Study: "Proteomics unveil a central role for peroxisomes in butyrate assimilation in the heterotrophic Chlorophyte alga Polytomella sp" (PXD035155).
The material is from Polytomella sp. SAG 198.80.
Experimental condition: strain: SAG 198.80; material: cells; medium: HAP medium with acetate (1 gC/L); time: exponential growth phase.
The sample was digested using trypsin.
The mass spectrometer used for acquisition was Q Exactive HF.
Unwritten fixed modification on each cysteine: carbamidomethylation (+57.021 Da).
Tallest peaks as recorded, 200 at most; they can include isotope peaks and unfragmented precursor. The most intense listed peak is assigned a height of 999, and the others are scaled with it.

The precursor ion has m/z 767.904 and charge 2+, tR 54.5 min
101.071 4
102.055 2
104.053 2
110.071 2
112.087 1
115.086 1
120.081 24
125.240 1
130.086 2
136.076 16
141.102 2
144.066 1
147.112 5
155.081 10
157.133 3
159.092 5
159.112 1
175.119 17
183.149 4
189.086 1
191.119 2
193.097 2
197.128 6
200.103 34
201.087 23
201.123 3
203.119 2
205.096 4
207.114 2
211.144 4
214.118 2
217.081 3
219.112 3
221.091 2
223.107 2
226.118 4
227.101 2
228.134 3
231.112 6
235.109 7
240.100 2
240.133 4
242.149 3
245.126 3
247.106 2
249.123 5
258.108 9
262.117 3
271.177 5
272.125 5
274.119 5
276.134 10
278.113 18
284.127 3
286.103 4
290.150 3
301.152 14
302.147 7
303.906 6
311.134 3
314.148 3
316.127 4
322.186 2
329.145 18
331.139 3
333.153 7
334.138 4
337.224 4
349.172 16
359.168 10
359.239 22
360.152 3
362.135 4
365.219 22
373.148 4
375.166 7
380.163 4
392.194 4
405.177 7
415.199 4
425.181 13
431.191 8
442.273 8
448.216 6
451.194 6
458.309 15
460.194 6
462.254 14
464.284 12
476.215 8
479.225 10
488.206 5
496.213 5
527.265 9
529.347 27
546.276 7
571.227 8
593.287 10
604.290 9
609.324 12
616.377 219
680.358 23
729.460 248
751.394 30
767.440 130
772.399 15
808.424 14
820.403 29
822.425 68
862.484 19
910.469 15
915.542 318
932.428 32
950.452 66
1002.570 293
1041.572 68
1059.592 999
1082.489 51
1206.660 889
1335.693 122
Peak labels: 1059.592 y10, 1206.660 y11, 915.542 y8, 1002.570 y9, 729.460 y7, 616.377 y6, 1335.693 y12, 1041.572 y10-H2O, 200.103 b3, 529.347 y5, 120.081 immonium F, 201.087 internal AE, 359.239 y3, 329.145 b4, 175.119 y1, 458.309 y4, 301.152 a4, 476.215 b5, 405.177 internal AEFG, 448.216 a5, 159.092 immonium W, 272.125 internal AAE, 271.177 y2-NH3, 274.119 internal SW, 316.127 internal EFG-H2O, 205.096 internal FG, 334.138 internal EFG, 101.071 a2, 242.149 internal AVA, 311.134 b4-H2O, 201.123 internal IS, 331.139 internal GSW, 102.055 immonium E, 112.087 immonium R-NH3
Peptide call: GAAEFGSWISAVALR
Probability: 0.99
Chemical formula: C70H107N19O20 | Theoretical neutral mass: 1533.7940 Da | Share of listed intensity explained: 79% | Bonds covered: 11 of 14